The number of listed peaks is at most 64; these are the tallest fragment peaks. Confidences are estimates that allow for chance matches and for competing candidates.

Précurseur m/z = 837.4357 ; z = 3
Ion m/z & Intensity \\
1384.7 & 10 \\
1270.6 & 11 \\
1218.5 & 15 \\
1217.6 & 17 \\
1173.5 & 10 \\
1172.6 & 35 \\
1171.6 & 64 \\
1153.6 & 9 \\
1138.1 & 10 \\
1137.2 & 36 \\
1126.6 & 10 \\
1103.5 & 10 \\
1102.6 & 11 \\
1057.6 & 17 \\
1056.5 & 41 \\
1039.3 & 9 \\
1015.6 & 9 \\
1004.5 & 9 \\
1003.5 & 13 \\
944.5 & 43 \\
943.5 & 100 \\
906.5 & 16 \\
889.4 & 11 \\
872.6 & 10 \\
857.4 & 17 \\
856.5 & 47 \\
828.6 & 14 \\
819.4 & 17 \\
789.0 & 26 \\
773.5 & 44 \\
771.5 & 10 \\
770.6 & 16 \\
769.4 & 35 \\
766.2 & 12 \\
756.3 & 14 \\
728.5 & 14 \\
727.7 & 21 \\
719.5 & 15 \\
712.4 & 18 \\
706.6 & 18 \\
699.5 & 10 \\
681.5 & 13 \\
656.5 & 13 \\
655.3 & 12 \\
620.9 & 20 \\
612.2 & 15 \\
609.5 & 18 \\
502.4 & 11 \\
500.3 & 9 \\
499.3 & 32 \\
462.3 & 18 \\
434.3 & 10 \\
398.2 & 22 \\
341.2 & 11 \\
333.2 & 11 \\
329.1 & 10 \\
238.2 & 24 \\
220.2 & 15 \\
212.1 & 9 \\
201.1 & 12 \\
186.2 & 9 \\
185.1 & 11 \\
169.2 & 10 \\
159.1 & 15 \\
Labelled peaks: y2 +WK[+8.0142] (341.2), y3 +G (398.2), y4 +T (499.3), y6 +GV (655.3), y7 +G (712.4), y8 +G (769.4), y9 +S (856.5), y10 +S (943.5), y11 +I (1056.5), y12 +D (1171.6), y13 +V (1270.6), y14 +N (1384.7), y18^2+ (906.5), y20^2+ +K[+8.0142]E (1039.3), y22^2+ +PV (1137.2), b2 +K[+8.0142]T (238.2), b4 +PV (434.3), b6 +K[+8.0142]E (699.5), b10 (1126.6), b11^2+ +N (620.9), y12-H2O (1153.6), b2-H2O (220.2), b6-H2O (681.5), imm W (159.1), y4 isotope (500.3), y8 isotope (770.6), y9 isotope (857.4), y10 isotope (944.5), y11 isotope (1057.6), y12 isotope (1172.6)
Leading candidate: K[+8.0142]TPVK[+8.0142]EPNSENVDISSGGGVTGWK[+8.0142] [99%]
PTMs: a heavy SILAC label on K1, a heavy SILAC label on K5 and a heavy SILAC label on K24 | Mass error: -0.9 ppm | Matched intensity: 60% | Bond coverage: 15 of 23 | From protein: Ras-related protein Rab-10 (RAB10, P61026) | Precursor neutral mass: 2509.285 Da | Stretches of unproven order: K1-T2, P3-V4, K5-E6, P7-E10, G19-V20, W23-K24

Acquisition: The specimen is from Homo sapiens. These spectra were measured on Orbitrap Fusion. Expect fragment mass errors of up to 0.5 m/z.